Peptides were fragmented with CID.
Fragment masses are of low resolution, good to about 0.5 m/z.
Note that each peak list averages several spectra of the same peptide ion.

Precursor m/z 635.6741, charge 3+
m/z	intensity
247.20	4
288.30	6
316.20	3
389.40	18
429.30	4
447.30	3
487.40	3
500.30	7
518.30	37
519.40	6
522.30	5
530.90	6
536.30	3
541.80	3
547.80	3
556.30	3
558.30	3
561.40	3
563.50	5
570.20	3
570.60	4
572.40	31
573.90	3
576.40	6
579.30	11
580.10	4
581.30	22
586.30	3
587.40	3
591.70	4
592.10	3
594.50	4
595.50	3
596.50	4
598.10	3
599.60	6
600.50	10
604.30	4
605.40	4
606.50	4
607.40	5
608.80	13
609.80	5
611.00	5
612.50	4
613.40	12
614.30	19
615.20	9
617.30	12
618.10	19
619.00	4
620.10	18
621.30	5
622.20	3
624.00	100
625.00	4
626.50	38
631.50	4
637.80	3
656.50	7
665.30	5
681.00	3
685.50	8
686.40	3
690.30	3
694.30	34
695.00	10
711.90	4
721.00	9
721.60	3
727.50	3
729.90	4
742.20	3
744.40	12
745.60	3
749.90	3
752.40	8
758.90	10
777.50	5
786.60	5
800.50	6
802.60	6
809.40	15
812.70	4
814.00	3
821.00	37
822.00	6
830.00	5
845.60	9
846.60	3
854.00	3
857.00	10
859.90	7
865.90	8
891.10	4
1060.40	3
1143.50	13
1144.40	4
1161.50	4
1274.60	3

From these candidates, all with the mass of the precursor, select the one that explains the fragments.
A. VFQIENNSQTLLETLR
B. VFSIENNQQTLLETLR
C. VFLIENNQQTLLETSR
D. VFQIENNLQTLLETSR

Answer: B
Matches (b and y ions) = 16 for A, 20 for B, 4 for C and 8 for D.

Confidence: 99%
Matched peaks: 247.20 is b2, 288.30 is y2, 389.40 is y3, 429.30 is b4-H2O, 447.30 is b4, 518.30 is y4, 519.40 is y4+i, 572.40 is b10-H2O^2, 576.40 is b5, 581.30 is b10^2, 608.80 is y10^2, 613.40 is y5-H2O, 614.30 is y5-NH3, 615.20 is y5-NH3+i, 631.50 is y5, 685.50 is b12-H2O^2, 690.30 is b6, 694.30 is b12^2, 721.00 is y12-H2O^2, 744.40 is y6, 745.60 is y6+i, 758.90 is b13^2, 809.40 is b14^2, 821.00 is y14-H2O^2, 830.00 is y14^2, 845.60 is y7, 846.60 is y7+i, 857.00 is b15-H2O^2, 1060.40 is b9, 1143.50 is b10-H2O, 1144.40 is b10-H2O+i, 1161.50 is b10, 1274.60 is b11